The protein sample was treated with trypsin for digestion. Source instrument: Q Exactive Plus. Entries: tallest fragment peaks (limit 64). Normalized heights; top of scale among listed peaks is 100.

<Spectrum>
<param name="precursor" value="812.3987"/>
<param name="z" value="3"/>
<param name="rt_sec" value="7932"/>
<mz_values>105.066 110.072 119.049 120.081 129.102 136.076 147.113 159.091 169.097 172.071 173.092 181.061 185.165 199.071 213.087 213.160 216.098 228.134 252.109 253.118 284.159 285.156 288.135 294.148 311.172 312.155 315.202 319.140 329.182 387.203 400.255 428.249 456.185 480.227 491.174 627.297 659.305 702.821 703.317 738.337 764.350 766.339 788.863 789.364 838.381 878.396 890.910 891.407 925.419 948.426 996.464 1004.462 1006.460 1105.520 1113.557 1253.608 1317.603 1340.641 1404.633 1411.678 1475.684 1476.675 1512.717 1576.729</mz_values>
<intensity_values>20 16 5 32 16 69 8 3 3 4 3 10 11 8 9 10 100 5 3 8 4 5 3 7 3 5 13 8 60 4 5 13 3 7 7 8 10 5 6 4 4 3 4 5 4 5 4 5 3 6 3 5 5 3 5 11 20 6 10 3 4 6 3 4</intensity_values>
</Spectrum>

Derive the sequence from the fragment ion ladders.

Precursor neutral mass is 2434.174 Da (m/z 812.3987, charge state 3+).

Reading the y ions from the C-terminus, with water plus a proton (19.018) as the start:
y1 147.113: +128.095 = K
y2 294.148: +147.035 = M(+15.99)
y3 480.227: +186.079 = W
y4 627.297: +147.070 = F
y5 764.350: +137.053 = H
y6 878.396: +114.046 = N
y7 1006.460: +128.064 = Q
y8 1105.520: +99.060 = V
y10 1317.603: +212.083 = a gap (could be D + P, in either order)
y11 1404.633: +87.030 = S
y12 1475.684: +71.051 = A
y13 1576.729: +101.045 = T
From the final y ion to the full peptide (MH+): 858.45 = a stretch that the mass alone does not identify

We read the b series from the N-terminus, starting from a proton (1.007):
b2 216.098: +215.091 = a gap (could be N + T, or Q + S, in either order)
b3 329.182: +113.084 = L/I
b4 428.249: +99.067 = V

Between the cleavages of b 428.249 and y 1576.729, by the precursor mass: 431.21 = a stretch that the mass alone does not identify

That gives (215.091 Da)LV(431.21 Da)TAS(212.083 Da)VQNHFWM(ox)K; these steps do not settle the rest. L is written for L/I.

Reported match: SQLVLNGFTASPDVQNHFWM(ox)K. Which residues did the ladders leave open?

215.091 = SQ (calculated 215.091)
431.21 = LNGF (calculated 431.217)
212.083 = PD (calculated 212.080)
Whole peptide: calculated 2434.174 Da, measured 2434.174.

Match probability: 0.99
Annotated peaks: 110.072 imm H, 120.081 imm F, 129.102 y(1)-18, 147.113 y(1), 159.091 imm W, 172.071 internal NG, 173.092 internal TA, 185.165 internal LV-28, 199.071 b(2)-17, 213.087 internal PD, 213.160 internal LV, 216.098 b(2), 228.134 internal LN, 252.109 internal NH, 285.156 internal LNG, 294.148 y(2), 311.172 b(3)-18, 312.155 b(3)-17, 319.140 internal NGF, 329.182 b(3), 400.255 a(4), 428.249 b(4), 480.227 y(3), 627.297 y(4), 659.305 y(10)(2+), 702.821 y(11)(2+), 703.317 y(11)(2+) M+1, 738.337 y(12)(2+), 764.350 y(5), 788.863 y(13)(2+), 789.364 y(13)(2+) M+1, 878.396 y(6), 890.910 y(15)(2+), 891.407 y(15)(2+) M+1, 1006.460 y(7), 1105.520 y(8), 1253.608 y(10)-64, 1317.603 y(10), 1340.641 y(11)-64, 1404.633 y(11), 1411.678 y(12)-64, 1475.684 y(12), 1512.717 y(13)-64, 1576.729 y(13)